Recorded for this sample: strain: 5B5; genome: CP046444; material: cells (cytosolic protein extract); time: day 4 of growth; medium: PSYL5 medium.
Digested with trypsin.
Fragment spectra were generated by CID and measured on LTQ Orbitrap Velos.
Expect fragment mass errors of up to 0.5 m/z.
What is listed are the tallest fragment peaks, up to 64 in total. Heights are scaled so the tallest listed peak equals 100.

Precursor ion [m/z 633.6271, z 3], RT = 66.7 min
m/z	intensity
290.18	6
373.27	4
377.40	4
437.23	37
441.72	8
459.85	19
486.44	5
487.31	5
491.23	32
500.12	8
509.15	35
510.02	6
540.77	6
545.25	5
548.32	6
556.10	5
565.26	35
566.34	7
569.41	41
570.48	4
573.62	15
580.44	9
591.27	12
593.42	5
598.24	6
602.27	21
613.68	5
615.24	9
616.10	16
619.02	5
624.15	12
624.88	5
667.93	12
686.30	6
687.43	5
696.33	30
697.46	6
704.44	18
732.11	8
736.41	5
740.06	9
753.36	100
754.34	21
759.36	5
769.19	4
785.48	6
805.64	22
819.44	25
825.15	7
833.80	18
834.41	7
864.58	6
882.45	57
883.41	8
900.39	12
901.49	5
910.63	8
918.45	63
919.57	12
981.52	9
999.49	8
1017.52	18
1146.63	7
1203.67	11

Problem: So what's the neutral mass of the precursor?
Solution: M = (m/z − 1.00728) × 3 = 1897.859 Da.

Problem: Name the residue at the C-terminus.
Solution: Arginine (R)

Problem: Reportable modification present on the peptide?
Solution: None.

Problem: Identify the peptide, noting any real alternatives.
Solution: TMETQLDVVEGMQFDR
ID confidence: 99%

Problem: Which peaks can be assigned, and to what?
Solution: 290.18 -> y2 | 437.23 -> y3 | 441.72 -> y7++ | 459.85 -> b8++ | 491.23 -> y8++ | 509.15 -> b9++ | 540.77 -> y9++ | 548.32 -> y4-NH3 | 565.26 -> y4 | 566.34 -> y4 13C | 573.62 -> b10++ | 591.27 -> b5 | 593.42 -> b11-H2O++ | 598.24 -> y10++ | 602.27 -> b11++ | 667.93 -> b12++ | 686.30 -> b6-H2O | 696.33 -> y5 | 697.46 -> y5 13C | 704.44 -> b6 | 736.41 -> y6-NH3 | 753.36 -> y6 | 754.34 -> y6 13C | 805.64 -> b14++ | 819.44 -> b7 | 833.80 -> y14++ | 882.45 -> y7 | 883.41 -> y7 13C | 900.39 -> b8-H2O | 901.49 -> b8-H2O 13C | 918.45 -> b8 | 919.57 -> b8 13C | 981.52 -> y8 | 999.49 -> b9-H2O | 1017.52 -> b9 | 1146.63 -> b10 | 1203.67 -> b11

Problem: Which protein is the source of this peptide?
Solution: Chaperonin GroEL (groEL, A0A7W8E5M3, Granulicella aggregans), residues 191 to 206 (other genes whose proteins hold it: 1).

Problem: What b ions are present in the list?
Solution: b5, b6, b7, b8, b9, b10, b11, b12 and b14.

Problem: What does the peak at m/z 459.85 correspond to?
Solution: The annotation at m/z 459.85 is b8++, which stands for the first 8 residues (TMETQLDV), charge 2+.